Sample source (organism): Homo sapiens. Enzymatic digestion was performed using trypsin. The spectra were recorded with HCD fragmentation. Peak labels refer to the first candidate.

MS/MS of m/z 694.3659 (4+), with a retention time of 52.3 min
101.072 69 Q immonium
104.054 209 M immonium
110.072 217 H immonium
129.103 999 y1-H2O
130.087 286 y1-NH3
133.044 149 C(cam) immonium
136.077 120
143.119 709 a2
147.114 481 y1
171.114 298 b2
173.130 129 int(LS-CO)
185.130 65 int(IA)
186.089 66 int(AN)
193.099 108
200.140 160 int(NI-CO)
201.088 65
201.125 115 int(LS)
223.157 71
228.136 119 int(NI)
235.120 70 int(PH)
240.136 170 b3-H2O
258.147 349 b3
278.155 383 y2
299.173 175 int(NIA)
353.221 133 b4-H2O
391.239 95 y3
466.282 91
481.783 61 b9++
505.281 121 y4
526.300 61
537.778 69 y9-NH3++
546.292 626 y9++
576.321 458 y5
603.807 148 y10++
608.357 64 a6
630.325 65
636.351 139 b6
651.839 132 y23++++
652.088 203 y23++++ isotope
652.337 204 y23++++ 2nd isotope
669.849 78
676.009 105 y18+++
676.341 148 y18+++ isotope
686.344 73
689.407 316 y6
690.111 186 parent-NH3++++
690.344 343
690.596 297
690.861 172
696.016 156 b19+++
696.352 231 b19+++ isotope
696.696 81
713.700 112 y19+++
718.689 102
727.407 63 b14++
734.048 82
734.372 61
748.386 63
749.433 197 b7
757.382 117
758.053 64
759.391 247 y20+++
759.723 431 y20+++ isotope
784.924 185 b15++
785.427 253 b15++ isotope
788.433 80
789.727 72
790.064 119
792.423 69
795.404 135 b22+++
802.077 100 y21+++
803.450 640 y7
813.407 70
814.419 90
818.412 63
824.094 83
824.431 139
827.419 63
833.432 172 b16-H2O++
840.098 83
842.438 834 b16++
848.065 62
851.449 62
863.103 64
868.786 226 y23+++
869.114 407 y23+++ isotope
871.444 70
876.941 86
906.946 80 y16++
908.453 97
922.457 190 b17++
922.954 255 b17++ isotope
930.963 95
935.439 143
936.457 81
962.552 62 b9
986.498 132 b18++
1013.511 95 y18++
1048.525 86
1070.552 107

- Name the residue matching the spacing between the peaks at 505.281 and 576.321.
  A gap of 71.040 fits alanine (A), residue mass 71.037.

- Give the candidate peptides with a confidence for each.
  {"GLSLQHIGRPHSGIDDC(+57.02)KNIANIMK": "99%"}